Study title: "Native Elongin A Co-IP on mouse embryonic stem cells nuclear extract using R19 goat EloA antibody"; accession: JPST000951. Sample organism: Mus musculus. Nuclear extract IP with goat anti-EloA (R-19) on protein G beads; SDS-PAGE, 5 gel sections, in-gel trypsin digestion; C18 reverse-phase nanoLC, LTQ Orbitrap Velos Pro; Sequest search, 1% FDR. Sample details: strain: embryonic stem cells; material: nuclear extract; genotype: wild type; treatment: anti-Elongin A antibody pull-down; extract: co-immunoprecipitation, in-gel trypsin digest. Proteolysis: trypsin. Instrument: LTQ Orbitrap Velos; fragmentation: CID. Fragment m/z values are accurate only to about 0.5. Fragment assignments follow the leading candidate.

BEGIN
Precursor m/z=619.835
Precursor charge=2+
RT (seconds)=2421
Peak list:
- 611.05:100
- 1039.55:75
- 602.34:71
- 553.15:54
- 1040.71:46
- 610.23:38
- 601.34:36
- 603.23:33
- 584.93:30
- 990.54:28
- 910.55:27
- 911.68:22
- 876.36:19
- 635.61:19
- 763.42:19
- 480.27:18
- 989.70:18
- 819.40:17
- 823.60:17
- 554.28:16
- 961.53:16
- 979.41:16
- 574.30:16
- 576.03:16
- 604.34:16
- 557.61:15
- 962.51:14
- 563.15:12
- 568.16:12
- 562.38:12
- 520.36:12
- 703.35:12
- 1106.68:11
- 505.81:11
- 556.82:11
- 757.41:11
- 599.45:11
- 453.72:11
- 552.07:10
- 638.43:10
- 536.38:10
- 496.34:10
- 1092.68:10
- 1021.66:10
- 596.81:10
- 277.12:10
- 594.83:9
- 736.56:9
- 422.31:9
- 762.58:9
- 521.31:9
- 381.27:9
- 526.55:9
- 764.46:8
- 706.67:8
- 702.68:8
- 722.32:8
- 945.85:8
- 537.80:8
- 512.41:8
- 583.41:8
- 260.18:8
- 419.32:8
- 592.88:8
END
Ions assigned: 611.05 [prec-H2O++] | 1039.55 [y9] | 1040.71 [y9 M+1] | 910.55 [y8] | 635.61 [y5] | 823.60 [y7] | 961.53 [b9-H2O] | 979.41 [b9] | 520.36 [y9++] | 703.35 [b7] | 536.38 [y4] | 1092.68 [b10] | 736.56 [y6] | 260.18 [y2]
Ranking:
* AKESSTVFELK (0.99)
Mods: none
Molecular formula: C55H91N13O19
Theoretical neutral mass: 1237.6554 Da
Share of listed intensity explained: 32%
Backbone bonds with an ion: 8 of 10
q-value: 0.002
Species: Mus musculus
Measured neutral mass: 1237.655 Da
Peptide ends: one end was not made by the enzyme
Order not fixed by the main ion series: A1-K2, F8-E9